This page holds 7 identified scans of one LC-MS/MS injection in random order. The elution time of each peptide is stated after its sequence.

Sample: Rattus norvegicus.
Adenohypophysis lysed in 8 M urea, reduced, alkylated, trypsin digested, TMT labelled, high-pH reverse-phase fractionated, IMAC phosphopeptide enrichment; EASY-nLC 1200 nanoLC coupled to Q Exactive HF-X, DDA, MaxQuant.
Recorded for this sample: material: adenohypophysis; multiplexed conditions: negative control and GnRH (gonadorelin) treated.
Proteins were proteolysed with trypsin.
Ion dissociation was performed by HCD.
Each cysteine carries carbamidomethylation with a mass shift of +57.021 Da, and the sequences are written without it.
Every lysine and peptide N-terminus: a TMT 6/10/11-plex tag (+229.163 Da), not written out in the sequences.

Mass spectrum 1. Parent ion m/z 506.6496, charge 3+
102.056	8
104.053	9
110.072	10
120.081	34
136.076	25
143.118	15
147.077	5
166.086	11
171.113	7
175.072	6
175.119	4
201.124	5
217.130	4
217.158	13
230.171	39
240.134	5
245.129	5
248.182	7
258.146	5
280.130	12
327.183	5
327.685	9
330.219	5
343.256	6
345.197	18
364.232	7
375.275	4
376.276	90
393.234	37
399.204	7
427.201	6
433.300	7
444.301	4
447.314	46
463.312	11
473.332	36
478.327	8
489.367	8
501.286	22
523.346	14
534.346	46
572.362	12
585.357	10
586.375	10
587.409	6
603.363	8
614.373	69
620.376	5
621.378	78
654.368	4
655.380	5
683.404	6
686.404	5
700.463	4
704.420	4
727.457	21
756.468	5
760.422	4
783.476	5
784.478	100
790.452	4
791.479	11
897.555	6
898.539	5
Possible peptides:
1. N[+0.9840]GVLLGISSAK - very strong
Fragment matches: 143.12 -> internal LG-CO; 147.08 -> internal SS-CO; 171.11 -> internal LG; 175.07 -> internal SS; 201.12 -> internal IS; 230.17 -> tag ion; 240.13 -> internal GIS-H2O; 258.15 -> internal GIS; 345.20 -> b1; 376.28 -> y1; 447.31 -> y2; 501.29 -> b3; 534.35 -> y3; 586.38 -> a4; 603.36 -> y4-H2O; 614.37 -> b4; 621.38 -> y4; 727.46 -> b5; 784.48 -> b6; 791.48 -> y6; 897.56 -> b7
Retention time: 44.7 min

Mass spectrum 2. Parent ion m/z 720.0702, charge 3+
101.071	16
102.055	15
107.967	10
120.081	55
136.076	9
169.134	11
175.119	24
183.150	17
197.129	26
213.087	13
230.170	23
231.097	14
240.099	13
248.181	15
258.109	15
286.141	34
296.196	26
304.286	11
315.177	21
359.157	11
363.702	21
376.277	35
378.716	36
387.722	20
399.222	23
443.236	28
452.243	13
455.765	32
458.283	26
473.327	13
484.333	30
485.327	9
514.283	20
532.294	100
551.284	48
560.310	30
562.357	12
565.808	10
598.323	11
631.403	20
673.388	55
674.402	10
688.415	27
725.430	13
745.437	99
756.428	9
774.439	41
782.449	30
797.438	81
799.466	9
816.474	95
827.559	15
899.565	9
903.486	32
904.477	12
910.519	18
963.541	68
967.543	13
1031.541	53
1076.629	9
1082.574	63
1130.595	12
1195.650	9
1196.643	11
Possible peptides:
1. GGSTPPALGDLFAGGFPVLR - very strong
Fragment matches: 120.08 -> imm. F; 169.13 -> internal PV-CO; 175.12 -> y1; 197.13 -> internal PV; 230.17 -> tag ion; 286.14 -> internal STP; 399.22 -> internal LGDL; 514.28 -> b4-H2O; 532.29 -> b4; 551.28 -> internal PPALGD; 688.42 -> y6; 745.44 -> y7; 756.43 -> y15-H2O²⁺; 797.44 -> b7; 816.47 -> y8; 910.52 -> b8; 963.54 -> y9; 967.54 -> b9; 1076.63 -> y10; 1082.57 -> b10; 1195.65 -> b11; 1196.64 -> b11+i
Retention time: 54.6 min

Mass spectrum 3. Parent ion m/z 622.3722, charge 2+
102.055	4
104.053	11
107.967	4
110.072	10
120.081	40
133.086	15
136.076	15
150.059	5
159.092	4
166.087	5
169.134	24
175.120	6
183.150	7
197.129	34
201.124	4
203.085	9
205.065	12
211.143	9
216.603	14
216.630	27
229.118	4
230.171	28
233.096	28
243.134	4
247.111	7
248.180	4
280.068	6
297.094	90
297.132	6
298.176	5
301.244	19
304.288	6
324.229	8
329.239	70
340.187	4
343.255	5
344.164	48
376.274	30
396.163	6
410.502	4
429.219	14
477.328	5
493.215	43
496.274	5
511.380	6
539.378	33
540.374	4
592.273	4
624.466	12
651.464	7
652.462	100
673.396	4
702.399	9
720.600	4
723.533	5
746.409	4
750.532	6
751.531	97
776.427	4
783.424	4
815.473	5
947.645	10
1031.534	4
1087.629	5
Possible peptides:
1. VPIIVPVM[+15.9949]M - very strong
Fragment matches: 104.05 -> imm. M; 150.06 -> y1; 169.13 -> internal VP-CO; 183.15 -> internal PI-CO; 197.13 -> internal VP; 211.14 -> internal PI; 230.17 -> tag ion; 233.10 -> y2-CH4SO; 247.11 -> internal VM[+15.9949]; 297.09 -> y2; 301.24 -> a1; 324.23 -> internal PII; 329.24 -> b1; 344.16 -> internal PVM[+15.9949]; 396.16 -> y3; 429.22 -> y4-CH4SO; 493.22 -> y4; 511.38 -> a3; 539.38 -> b3; 624.47 -> a4; 652.46 -> b4; 723.53 -> a5; 751.53 -> b5; 947.65 -> b7
Retention time: 54.7 min

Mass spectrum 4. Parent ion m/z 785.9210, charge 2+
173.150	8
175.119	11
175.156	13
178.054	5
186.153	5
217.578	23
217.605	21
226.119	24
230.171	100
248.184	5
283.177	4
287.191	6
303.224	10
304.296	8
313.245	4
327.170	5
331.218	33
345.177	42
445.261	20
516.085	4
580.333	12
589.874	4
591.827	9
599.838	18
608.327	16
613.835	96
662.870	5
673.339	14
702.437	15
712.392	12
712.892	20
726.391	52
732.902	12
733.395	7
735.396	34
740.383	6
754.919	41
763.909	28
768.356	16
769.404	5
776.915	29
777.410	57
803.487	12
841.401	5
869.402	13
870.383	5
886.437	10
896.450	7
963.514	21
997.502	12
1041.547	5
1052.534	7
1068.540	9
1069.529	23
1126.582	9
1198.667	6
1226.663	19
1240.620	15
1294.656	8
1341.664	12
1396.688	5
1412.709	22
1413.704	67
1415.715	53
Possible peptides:
1. TNYCTKPQT - very strong
Fragment matches: 226.12 -> internal PQ; 230.17 -> tag ion; 303.22 -> a1; 327.17 -> y3-H2O; 331.22 -> b1; 345.18 -> y3; 445.26 -> b2; 580.33 -> a3; 608.33 -> b3; 613.84 -> b6²⁺; 702.44 -> y4; 726.39 -> b8²⁺; 768.36 -> b4; 776.92 -> precursor-H2O²⁺; 777.41 -> precursor-NH3²⁺; 803.49 -> y5; 869.40 -> b5; 963.51 -> y6; 1126.58 -> y7; 1198.67 -> a6; 1226.66 -> b6; 1240.62 -> y8
Retention time: 19.6 min

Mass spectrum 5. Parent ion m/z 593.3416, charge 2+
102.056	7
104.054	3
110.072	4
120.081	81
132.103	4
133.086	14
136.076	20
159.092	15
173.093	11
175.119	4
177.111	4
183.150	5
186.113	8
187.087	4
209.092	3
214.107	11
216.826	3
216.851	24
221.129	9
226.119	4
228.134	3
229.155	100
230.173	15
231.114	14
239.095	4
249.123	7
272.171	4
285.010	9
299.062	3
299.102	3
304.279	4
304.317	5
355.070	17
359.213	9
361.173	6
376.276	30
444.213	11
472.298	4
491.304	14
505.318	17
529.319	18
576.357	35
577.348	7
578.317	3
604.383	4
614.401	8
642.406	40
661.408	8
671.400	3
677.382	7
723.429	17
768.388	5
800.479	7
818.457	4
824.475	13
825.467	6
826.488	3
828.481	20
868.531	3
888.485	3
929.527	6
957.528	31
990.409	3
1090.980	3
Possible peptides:
1. ELGIWEPL - very strong
Fragment matches: 102.06 -> imm. E; 132.10 -> y1; 159.09 -> imm. W; 229.16 -> y2; 359.21 -> b1; 472.30 -> b2; 529.32 -> b3; 642.41 -> b4; 828.48 -> b5; 929.53 -> a6; 957.53 -> b6
Retention time: 53.6 min

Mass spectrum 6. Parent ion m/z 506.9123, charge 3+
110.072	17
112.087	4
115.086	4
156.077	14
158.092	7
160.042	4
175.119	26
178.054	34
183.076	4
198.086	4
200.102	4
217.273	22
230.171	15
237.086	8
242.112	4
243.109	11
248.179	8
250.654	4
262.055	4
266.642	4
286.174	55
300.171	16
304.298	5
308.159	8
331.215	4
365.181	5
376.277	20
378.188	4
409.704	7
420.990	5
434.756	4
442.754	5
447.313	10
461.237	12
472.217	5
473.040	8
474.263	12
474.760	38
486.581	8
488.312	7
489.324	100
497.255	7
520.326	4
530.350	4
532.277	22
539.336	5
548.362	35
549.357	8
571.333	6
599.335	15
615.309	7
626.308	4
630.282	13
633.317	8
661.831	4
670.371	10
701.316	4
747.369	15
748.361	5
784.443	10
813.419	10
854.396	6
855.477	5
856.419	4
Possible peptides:
1. CAATNAAGTTQSH - very strong
Fragment matches: 110.07 -> imm. H; 156.08 -> y1; 230.17 -> tag ion; 243.11 -> y2; 461.24 -> b2; 472.22 -> y4; 532.28 -> b3; 615.31 -> b4-H2O; 630.28 -> y6; 633.32 -> b4; 701.32 -> y7; 747.37 -> b5
Retention time: 9.5 min

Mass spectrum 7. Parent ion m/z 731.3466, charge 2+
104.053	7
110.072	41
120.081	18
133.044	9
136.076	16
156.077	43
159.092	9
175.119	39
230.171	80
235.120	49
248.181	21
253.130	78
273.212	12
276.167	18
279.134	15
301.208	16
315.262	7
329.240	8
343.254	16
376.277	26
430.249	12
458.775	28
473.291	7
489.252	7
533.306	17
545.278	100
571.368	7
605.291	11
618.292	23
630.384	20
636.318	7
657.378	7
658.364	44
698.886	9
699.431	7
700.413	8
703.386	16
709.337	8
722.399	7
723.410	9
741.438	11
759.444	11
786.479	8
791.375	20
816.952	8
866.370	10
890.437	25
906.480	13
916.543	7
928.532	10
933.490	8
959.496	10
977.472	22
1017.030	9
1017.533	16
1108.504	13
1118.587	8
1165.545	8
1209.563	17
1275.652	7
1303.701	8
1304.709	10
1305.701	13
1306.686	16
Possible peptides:
1. CQSWVSMTPH - very strong
Fragment matches: 104.05 -> imm. M; 110.07 -> imm. H; 133.04 -> imm. C(cam); 156.08 -> y1; 159.09 -> imm. W; 230.17 -> tag ion; 235.12 -> y2-H2O; 253.13 -> y2; 605.29 -> b3; 791.38 -> b4; 890.44 -> b5; 977.47 -> b6; 1108.50 -> b7; 1209.56 -> b8
Retention time: 34.4 min